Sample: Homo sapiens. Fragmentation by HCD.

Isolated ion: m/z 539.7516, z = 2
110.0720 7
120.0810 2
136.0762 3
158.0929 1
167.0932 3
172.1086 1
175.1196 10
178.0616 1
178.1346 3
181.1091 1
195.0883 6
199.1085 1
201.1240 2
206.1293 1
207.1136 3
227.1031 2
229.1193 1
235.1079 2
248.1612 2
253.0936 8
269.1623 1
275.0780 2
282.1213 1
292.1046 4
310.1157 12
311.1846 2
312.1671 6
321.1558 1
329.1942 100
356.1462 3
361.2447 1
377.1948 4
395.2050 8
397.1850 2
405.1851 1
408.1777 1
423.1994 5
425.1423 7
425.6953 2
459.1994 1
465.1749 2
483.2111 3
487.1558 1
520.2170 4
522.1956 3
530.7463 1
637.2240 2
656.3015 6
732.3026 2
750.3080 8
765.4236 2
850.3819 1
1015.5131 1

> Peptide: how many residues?
Residue count: 10.

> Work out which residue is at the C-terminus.
It is arginine (R).

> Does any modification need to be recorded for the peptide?
The answer is no.

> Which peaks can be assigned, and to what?
110.0720 Imm-H; 158.0929 y1-NH3; 167.0932 internal-GH-CO; 175.1196 y1; 195.0883 internal-GH; 201.1240 a2; 229.1193 b2; 253.0936 internal-HD; 310.1157 internal-DGH; 311.1846 y3-H2O; 312.1671 y3-NH3; 329.1942 y3; 395.2050 a4; 397.1850 y7 2+; 405.1851 b4-H2O; 423.1994 b4; 425.1423 internal-DGHD; 425.6953 y8 2+; 465.1749 internal-HDPD; 483.2111 y9 2+; 520.2170 b5-H2O; 530.7463 parent-H2O 2+; 656.3015 y6; 732.3026 b7-H2O; 750.3080 b7; 850.3819 y8

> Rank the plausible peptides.
LDGHDPDPGR (near certain, 99%)

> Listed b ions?
b2, b4 and b7.